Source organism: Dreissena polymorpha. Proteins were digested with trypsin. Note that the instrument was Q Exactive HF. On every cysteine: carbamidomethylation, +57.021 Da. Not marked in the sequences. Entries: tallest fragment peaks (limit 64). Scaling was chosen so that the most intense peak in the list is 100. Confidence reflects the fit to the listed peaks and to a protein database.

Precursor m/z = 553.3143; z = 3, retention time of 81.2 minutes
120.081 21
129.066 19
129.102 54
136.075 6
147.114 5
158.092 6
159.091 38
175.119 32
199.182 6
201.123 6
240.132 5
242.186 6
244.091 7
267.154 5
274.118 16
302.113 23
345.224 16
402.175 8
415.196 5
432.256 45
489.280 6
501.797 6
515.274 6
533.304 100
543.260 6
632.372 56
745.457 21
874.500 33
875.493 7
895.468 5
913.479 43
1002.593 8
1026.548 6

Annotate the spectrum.
129.066 (b2), 158.092 (y1-NH3), 159.091 (imm. W), 175.119 (y1), 201.123 (int(VT)), 242.186 (int(LK)), 244.091 (b3), 267.154 (y5++), 274.118 (int(DW-CO)), 302.113 (int(DW)), 345.224 (y3), 415.196 (int(DWI)), 432.256 (y4), 501.797 (y9++), 533.304 (y5), 543.260 (b5), 632.372 (y6), 745.457 (y7), 874.500 (y8), 895.468 (b8-H2O), 913.479 (b8), 1002.593 (y9), 1026.548 (b9)

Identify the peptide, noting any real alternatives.
GADWILKEIVTSGLR (prob. 0.99)